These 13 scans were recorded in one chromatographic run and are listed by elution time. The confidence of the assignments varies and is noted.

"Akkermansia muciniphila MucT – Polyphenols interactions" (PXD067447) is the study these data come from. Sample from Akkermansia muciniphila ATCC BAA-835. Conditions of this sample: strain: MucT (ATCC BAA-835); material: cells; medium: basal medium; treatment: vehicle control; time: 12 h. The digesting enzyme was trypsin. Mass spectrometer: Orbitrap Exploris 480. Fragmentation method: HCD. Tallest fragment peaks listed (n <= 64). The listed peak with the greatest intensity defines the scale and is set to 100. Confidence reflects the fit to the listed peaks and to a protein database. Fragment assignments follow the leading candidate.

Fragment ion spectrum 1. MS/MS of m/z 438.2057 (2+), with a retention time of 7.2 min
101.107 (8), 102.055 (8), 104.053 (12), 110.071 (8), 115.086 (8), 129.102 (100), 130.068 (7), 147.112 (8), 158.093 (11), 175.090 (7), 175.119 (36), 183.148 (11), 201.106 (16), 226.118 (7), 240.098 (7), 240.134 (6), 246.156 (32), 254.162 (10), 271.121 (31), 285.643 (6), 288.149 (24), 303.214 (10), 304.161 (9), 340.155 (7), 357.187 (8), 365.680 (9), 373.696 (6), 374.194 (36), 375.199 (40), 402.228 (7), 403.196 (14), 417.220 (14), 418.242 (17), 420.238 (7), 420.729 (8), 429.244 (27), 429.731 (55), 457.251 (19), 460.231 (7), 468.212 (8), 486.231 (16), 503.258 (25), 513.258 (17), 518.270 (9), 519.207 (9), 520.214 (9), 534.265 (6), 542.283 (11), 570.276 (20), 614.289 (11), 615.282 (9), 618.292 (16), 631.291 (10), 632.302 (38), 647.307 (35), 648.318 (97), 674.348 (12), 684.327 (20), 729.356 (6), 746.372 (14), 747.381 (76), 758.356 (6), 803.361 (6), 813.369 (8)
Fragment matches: no assignments
Best candidate: no confident match
Precursor neutral mass: 874.397 Da

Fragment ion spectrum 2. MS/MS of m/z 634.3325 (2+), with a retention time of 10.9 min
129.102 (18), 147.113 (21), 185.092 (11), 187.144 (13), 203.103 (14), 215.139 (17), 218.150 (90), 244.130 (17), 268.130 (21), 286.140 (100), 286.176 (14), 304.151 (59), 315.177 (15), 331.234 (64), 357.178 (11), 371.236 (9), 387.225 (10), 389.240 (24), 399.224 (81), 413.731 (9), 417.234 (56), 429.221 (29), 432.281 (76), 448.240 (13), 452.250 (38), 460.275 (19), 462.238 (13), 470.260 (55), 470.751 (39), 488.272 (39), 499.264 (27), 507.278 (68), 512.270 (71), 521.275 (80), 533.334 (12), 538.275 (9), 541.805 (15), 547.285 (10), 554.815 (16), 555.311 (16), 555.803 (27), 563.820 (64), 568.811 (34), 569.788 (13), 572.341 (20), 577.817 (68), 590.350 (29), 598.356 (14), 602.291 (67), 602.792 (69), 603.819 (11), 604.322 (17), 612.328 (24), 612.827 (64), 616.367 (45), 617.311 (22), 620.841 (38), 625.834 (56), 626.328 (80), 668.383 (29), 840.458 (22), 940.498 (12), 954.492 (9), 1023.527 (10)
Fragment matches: no assignments
Best candidate: no reliable match
Precursor neutral mass: 1266.650 Da

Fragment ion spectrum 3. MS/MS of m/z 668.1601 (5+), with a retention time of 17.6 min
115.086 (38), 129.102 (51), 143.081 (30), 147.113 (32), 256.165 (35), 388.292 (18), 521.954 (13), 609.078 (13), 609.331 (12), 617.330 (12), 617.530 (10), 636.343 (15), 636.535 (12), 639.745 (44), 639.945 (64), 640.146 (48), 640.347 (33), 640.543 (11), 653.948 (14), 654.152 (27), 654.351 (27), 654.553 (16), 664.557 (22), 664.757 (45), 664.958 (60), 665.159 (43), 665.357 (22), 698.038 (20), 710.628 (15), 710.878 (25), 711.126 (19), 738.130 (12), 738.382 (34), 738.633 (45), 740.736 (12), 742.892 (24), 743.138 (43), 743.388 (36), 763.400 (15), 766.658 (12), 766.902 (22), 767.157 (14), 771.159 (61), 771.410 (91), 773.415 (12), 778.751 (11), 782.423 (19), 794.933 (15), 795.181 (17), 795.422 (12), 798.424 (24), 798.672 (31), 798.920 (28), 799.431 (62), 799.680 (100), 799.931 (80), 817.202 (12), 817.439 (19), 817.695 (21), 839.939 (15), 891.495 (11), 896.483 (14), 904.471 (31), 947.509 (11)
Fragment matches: no assignments
Best candidate: no reliable match
Precursor neutral mass: 3335.764 Da

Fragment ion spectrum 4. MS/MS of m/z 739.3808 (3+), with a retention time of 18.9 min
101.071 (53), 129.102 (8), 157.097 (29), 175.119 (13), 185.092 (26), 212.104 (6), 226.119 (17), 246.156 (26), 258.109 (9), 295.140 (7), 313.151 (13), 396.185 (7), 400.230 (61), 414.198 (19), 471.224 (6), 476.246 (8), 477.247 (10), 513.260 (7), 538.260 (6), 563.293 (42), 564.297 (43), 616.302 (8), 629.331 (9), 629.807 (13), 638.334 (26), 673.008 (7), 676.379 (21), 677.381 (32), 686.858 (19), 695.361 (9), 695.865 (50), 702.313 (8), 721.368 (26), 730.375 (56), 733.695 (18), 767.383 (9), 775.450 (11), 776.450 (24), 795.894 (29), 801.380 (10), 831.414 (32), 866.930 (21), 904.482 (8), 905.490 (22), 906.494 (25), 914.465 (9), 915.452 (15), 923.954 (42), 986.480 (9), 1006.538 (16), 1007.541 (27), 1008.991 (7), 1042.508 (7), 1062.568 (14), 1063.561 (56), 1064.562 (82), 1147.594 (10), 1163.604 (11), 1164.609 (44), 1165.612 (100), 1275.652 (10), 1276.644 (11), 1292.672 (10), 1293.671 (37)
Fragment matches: no assignments
Best candidate: unassigned
Precursor neutral mass: 2215.121 Da
Several fragments fit a peptide of similar m/z: SPQTGTEVIYPQR/2 at m/z 738.38, with y1 175.119, b2 185.092, b3 313.151, y3 400.230, b4 414.198, y4 563.293, y5 676.379, y6 775.450, y10 1163.604

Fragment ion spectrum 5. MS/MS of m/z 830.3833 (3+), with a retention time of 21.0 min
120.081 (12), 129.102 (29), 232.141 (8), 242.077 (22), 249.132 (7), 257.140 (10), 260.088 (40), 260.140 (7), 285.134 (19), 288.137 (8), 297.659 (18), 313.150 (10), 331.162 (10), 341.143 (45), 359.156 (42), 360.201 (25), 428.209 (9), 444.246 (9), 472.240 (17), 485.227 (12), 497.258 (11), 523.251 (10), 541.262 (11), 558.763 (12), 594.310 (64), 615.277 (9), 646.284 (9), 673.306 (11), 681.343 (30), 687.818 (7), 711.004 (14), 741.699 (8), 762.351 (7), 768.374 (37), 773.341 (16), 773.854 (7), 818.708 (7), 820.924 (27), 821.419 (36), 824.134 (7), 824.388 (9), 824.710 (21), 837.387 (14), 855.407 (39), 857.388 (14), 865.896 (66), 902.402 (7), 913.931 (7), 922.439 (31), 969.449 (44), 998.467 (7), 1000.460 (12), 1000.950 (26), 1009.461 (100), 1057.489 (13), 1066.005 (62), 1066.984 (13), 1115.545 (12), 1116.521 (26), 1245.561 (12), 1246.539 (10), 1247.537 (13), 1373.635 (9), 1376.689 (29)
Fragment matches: no assignments
Best candidate: unknown
Precursor neutral mass: 2488.128 Da

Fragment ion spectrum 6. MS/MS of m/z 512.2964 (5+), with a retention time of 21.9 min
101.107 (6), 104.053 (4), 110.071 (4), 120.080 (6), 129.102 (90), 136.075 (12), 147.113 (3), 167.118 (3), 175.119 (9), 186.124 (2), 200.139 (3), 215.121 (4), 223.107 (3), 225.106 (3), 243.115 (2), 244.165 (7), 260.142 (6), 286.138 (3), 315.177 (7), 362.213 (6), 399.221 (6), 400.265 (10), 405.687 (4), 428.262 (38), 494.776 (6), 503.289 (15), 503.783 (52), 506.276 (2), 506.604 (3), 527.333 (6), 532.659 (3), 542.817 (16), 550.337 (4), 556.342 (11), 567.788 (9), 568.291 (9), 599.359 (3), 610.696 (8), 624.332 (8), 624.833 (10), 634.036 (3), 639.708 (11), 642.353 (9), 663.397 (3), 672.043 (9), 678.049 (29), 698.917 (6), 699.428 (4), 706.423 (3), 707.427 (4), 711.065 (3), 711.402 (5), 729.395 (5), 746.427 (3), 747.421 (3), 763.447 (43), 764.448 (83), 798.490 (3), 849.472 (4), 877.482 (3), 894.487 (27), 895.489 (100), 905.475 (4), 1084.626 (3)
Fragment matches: no assignments
Best candidate: no reliable match
Precursor neutral mass: 2556.446 Da

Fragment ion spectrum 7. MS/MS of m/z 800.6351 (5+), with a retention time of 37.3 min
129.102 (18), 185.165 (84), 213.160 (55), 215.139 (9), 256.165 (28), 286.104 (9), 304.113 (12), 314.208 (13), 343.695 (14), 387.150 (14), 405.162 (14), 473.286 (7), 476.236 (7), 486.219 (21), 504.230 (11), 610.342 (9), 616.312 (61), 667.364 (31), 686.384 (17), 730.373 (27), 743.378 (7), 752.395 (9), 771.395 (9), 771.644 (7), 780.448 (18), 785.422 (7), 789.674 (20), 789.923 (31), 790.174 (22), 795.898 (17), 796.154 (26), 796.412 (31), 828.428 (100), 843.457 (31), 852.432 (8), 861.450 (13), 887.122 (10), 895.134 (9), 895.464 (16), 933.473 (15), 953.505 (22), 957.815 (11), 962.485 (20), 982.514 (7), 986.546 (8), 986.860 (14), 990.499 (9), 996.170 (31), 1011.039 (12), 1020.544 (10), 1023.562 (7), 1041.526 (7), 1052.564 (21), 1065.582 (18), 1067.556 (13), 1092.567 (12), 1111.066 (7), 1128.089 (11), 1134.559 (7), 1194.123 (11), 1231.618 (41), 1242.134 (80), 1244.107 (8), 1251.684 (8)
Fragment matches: no assignments
Best candidate: no confident match
Precursor neutral mass: 3998.139 Da

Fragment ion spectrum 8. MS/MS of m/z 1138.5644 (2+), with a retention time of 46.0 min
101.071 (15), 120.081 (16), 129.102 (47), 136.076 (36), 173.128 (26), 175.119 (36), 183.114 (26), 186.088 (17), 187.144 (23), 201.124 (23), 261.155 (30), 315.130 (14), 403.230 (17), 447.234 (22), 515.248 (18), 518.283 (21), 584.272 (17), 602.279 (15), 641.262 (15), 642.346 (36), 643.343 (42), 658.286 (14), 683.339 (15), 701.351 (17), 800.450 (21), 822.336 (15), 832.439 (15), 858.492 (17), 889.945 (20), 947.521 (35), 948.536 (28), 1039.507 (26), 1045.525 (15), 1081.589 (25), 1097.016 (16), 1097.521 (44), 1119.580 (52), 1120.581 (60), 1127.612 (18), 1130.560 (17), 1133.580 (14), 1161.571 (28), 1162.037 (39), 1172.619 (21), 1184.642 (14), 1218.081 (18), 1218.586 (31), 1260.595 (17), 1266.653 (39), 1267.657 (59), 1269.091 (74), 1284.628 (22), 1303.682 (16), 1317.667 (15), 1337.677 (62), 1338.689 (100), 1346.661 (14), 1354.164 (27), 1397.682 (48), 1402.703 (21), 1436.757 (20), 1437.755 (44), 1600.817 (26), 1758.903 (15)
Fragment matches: no assignments
Best candidate: no reliable match
Precursor neutral mass: 2275.114 Da
Several fragments fit a peptide of similar m/z: SGNATSGTYVAFGDFGLQVLDR/2 at m/z 1138.06, with y1 175.119, y3 403.230, y10 1119.580, y11 1266.653, y12 1337.677, y13 1436.757

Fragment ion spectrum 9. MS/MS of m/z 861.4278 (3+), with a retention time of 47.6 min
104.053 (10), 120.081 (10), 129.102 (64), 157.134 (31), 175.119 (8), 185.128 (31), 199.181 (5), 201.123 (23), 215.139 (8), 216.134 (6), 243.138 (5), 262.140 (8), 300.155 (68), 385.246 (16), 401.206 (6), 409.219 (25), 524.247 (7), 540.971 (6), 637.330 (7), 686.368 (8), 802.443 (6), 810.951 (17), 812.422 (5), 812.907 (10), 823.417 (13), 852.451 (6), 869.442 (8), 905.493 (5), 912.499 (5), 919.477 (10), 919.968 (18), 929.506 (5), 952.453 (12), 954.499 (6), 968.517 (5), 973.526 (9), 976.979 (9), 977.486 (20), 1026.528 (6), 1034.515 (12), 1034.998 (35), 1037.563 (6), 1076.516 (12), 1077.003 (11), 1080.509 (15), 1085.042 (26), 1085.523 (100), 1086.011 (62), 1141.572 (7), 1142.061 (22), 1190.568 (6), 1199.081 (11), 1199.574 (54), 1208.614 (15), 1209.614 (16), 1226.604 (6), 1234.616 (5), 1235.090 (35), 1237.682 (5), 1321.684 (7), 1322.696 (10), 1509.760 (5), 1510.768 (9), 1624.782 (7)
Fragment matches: no assignments
Best candidate: no reliable match
Precursor neutral mass: 2581.262 Da
Several fragments fit a peptide of similar m/z: IADITDDTLNGMIKQEWLDSFR/3 at m/z 861.09, with y1 175.119, b2 185.128, b3 300.155, y3 409.219, y4 524.247, y5 637.330, y7 952.453, y8 1080.509, y10 1321.684, y12 1509.760

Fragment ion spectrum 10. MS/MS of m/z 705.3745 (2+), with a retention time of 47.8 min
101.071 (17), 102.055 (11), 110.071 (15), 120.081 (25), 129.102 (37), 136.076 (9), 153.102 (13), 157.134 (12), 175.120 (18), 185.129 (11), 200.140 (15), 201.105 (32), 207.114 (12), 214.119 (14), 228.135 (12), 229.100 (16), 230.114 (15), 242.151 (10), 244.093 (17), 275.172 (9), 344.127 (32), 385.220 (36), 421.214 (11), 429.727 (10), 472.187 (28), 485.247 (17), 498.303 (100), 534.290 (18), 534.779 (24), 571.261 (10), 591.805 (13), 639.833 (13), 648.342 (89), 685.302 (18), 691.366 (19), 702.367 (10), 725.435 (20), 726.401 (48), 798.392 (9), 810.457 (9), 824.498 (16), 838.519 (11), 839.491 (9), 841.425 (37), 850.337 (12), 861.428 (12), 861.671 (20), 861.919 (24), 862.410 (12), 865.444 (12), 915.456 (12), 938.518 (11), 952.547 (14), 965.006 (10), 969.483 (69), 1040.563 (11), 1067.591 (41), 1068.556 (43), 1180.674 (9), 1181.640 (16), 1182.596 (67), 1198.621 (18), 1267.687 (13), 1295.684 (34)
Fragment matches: no assignments
Best candidate: no reliable match
Precursor neutral mass: 1408.734 Da

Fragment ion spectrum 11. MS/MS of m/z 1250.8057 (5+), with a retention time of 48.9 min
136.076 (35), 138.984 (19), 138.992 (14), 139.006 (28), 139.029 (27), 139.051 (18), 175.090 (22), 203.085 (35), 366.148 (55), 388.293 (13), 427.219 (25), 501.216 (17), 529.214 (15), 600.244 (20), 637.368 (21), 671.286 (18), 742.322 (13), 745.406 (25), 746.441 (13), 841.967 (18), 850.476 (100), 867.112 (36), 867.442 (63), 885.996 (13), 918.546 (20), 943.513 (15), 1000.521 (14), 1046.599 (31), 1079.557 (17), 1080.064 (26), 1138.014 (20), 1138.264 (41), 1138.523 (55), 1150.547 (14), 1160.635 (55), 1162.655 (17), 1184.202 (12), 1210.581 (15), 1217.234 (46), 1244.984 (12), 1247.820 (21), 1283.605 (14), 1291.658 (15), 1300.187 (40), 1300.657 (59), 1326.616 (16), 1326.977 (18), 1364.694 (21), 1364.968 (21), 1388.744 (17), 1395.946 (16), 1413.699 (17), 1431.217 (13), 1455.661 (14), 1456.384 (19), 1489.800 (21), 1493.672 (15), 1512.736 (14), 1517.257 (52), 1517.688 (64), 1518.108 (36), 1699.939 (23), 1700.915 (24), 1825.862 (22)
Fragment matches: no assignments
Best candidate: no confident match
Precursor neutral mass: 6248.992 Da

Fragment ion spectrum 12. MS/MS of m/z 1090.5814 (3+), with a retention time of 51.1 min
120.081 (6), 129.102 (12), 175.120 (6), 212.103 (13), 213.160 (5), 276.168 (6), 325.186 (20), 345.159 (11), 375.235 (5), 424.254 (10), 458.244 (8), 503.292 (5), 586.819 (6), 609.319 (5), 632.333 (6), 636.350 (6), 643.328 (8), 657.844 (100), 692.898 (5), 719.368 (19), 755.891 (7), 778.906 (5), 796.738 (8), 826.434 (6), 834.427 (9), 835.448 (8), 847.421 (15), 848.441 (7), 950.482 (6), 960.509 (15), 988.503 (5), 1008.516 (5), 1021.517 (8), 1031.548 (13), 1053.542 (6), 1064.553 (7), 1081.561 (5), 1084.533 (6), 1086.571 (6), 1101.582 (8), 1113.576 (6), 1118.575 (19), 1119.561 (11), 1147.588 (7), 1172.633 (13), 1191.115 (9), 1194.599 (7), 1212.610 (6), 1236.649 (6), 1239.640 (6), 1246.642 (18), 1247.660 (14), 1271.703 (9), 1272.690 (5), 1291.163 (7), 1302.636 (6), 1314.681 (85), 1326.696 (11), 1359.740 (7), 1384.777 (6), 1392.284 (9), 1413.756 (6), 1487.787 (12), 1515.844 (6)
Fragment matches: no assignments
Best candidate: unassigned
Precursor neutral mass: 3268.722 Da
Several fragments fit a peptide of similar m/z: GACIIGQSGGPTAVINASALGAIQSALQSEQVTR/3 at m/z 1090.24, with y1 175.120, y2 276.168, b4 345.159, y3 375.235, b5 458.244, y4 503.292, y5 632.333, b7 643.328, y6 719.368, y7 847.421, y8 960.509, y9 1031.548, y10 1118.575, b14 1212.610, y11 1246.642, y14 1487.787

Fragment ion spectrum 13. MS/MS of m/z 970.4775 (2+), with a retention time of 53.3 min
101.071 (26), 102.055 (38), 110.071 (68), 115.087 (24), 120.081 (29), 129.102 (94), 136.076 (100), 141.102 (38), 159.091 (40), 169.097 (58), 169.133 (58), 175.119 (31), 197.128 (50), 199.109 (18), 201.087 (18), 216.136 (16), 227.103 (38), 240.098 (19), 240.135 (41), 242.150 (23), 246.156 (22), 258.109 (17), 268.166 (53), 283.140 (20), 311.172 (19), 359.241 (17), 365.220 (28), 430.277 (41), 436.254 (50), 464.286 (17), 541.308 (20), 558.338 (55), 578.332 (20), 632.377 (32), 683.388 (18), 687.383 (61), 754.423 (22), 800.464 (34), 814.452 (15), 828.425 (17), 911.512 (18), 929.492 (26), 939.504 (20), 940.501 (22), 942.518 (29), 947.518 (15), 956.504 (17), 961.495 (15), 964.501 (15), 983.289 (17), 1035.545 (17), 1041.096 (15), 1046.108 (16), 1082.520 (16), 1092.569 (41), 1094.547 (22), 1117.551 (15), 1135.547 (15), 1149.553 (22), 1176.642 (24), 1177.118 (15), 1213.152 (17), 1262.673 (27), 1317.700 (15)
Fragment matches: no assignments
Best candidate: no confident match
Precursor neutral mass: 1938.940 Da